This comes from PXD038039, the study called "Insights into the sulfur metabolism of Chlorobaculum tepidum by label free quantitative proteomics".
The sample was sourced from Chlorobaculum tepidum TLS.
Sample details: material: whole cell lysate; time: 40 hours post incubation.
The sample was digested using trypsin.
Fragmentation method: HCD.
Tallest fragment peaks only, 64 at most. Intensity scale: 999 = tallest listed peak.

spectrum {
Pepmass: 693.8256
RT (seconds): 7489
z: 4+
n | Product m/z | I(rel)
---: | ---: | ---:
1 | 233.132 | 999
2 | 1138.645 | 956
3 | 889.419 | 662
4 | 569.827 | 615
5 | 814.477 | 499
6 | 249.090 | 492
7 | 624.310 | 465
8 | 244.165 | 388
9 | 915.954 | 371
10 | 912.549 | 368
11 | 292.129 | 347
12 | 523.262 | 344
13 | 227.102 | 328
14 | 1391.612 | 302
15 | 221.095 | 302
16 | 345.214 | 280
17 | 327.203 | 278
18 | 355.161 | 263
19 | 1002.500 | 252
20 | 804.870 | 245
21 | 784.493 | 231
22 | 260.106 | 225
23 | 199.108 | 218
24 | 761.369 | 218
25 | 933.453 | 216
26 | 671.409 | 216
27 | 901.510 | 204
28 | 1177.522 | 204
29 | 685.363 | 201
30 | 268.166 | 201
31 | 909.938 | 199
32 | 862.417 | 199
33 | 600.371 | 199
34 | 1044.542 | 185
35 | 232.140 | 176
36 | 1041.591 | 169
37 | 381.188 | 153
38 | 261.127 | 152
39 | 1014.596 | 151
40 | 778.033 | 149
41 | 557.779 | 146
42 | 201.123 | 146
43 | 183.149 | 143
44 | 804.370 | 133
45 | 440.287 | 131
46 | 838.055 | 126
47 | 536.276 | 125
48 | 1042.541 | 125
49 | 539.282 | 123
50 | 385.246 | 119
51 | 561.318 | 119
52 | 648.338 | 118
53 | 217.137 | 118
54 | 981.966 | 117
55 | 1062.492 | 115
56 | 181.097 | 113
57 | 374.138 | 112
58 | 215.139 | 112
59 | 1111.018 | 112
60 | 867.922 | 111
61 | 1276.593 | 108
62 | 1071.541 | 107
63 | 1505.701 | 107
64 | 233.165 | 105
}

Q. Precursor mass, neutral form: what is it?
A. 2771.273 Da. Working: subtract the proton mass 1.00728 from the m/z, then multiply by 4.

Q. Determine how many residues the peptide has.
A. 24 amino acid residues.

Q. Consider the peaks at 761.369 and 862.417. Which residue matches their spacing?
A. The peaks are 101.048 apart, matching threonine (T) with residue mass 101.048.

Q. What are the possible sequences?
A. M(+15.99)IYQMQMPTKIDVDEATHTGSFGR
How sure: 0.95

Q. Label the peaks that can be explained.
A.
ion	m/z
a2	233.132
y6	624.310
y17++	915.954
internal GSF	292.129
y5	523.262
y13	1391.612
internal PTK	327.203
y7	761.369
y9	933.453
y11	1177.522
y8	862.417
y2	232.140
y7++	381.188
b2	261.127
internal PTKI	440.287
y22+++	838.055
y10	1062.492
y20++	1111.018
y12	1276.593
Probable co-eluting peptide: M(+15.99)TPEQLAAAITPK, charge 2, m/z 693.87; its peaks: y2 244.165, b2 249.090, y3 345.214, y6 600.371, y7 671.409, y8 784.493, y9 912.549, y10 1041.591, y11 1138.645